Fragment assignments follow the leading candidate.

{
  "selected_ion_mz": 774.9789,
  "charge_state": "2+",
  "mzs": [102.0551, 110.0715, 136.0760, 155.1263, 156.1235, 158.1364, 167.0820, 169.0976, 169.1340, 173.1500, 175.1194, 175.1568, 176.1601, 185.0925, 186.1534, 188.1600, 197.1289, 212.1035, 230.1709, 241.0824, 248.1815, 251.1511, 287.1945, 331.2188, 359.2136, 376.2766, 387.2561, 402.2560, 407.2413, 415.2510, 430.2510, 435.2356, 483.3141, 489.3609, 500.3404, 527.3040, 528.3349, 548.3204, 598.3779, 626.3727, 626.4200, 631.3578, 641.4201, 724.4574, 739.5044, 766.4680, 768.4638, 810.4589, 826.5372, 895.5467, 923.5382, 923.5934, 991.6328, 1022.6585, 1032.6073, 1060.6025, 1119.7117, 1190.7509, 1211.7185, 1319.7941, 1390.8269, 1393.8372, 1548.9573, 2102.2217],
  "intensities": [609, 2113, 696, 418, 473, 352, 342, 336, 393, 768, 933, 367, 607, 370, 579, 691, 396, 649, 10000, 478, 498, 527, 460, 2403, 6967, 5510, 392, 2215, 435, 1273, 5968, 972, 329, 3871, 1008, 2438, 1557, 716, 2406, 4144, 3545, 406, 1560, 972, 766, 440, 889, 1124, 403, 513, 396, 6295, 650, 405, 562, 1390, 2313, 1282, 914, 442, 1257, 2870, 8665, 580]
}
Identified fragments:
102.0551 → imm E
110.0715 → imm H
167.0820 → int. PS-H2O
169.0976 → int. AP
169.1340 → int. PV-CO
185.0925 → int. PS
197.1289 → int. PV
230.1709 → cleaved tag
251.1511 → int. LH
331.2188 → a(1)
359.2136 → b(1)
376.2766 → y(1)
402.2560 → a(2)
430.2510 → b(2)
435.2356 → int. PSLH
489.3609 → y(2)
527.3040 → b(3)
548.3204 → int. PSLHL
598.3779 → a(4)
626.3727 → b(4)
626.4200 → y(3)
631.3578 → int. PVPSLH
739.5044 → y(4)
766.4680 → p-NH3 2+
810.4589 → b(6)
826.5372 → y(5)
895.5467 → a(7)
923.5382 → b(7)
923.5934 → y(6)
1022.6585 → y(7)
1032.6073 → a(8)
1060.6025 → b(8)
1119.7117 → y(8)
1190.7509 → y(9)
1548.9573 → p
Likeliest peptide: (+229.16)-EAPVPSLHLK(+229.16) (0.99)
Modified residues: a TMT 6/10/11-plex tag on the N-terminus and a TMT 6/10/11-plex tag on K10 | Bonds covered: 9 of 9 | Source protein: Adipose-secreted signaling protein (ADISSP, Q9GZN8) | Position in protein: 82-91 | Species: Homo sapiens

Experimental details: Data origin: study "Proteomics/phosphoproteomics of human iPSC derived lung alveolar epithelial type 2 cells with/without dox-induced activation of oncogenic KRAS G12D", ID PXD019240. Sample from Homo sapiens. Sample details: strain: iPSC line with NKX2-1 GFP and SFTPC tdTomato reporters; material: iPSC-derived alveolar epithelial type 2 cells; genotype: doxycycline-inducible KRAS G12D in AAVS1; extract: whole proteome; tmt mix: doxycycline vs vehicle. The enzyme used for digestion was trypsin. Spectra were acquired on Q Exactive HF-X. Charge deconvolution was applied to those fragments whose charge was readable.